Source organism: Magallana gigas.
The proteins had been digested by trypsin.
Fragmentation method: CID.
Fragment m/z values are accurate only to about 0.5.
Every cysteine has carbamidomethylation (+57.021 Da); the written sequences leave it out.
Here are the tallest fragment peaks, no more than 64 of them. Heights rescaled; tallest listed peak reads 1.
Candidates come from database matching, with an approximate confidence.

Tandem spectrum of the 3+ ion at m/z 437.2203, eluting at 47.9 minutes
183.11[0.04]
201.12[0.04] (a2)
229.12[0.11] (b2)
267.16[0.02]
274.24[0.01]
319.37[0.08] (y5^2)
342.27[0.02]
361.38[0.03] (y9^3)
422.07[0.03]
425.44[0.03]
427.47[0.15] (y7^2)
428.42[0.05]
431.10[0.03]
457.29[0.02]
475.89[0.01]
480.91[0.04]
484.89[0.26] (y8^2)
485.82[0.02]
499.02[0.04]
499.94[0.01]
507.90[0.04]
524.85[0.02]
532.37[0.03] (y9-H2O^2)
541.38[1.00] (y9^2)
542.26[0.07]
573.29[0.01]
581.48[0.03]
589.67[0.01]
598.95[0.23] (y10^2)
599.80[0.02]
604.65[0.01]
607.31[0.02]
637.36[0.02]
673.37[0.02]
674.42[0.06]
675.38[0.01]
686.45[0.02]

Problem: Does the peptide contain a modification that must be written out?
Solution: Modifications to report: none.

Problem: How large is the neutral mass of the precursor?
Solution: Using (m/z − 1.00728) × 3, the mass is 1308.639 Da.

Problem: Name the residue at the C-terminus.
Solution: R (arginine).

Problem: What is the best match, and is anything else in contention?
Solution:
1) LDIDSEPHEVR	strong, 90%

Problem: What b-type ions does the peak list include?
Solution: b2.

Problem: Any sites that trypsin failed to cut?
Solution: Missed sites: 0.